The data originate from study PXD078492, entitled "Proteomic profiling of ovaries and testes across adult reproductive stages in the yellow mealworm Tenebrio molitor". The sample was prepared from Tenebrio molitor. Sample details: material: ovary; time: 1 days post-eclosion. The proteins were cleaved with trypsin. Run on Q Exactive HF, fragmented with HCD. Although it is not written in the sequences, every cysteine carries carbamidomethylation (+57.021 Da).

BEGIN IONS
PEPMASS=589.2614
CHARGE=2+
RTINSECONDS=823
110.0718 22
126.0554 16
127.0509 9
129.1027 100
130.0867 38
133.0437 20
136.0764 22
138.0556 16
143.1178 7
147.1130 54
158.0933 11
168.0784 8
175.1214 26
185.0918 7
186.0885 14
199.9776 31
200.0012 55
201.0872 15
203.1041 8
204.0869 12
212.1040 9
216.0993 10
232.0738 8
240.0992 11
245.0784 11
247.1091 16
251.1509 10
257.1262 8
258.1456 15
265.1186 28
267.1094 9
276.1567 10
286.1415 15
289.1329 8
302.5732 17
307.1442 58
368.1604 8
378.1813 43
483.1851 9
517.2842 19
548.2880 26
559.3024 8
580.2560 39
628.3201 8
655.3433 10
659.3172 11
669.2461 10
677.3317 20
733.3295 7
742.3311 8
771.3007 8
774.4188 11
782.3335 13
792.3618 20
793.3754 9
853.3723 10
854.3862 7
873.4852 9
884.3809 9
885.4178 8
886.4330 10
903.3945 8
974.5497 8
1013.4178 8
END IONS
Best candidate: QGAEDEGIACK
Posterior probability: 99%
Alternative assignments: n/a
PTMs: only the fixed ones; Chemical formula: C46H76N14O20S; Error: +0.1 ppm; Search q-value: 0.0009; Residues whose order the peaks leave open: Q1-G2, G7-I8
Peak annotations: y1 at 147.11; y2 at 307.14; y3 at 378.18; y5 at 548.29; y6 at 677.33; y7 at 792.36; b2 at 186.09; b3 at 257.13; y1-H2O at 129.10; y1-NH3 at 130.09; y2-H2O at 289.13; y6-H2O at 659.32; y8-H2O at 903.39; b2-H2O at 168.08; b3-NH3 at 240.10; b4-H2O at 368.16; b5-H2O at 483.19; b7-H2O at 669.25; b8-H2O at 782.33; b9-H2O at 853.37; a2 at 158.09; precursor-H2O 2+ at 580.26; immonium C(cam) at 133.04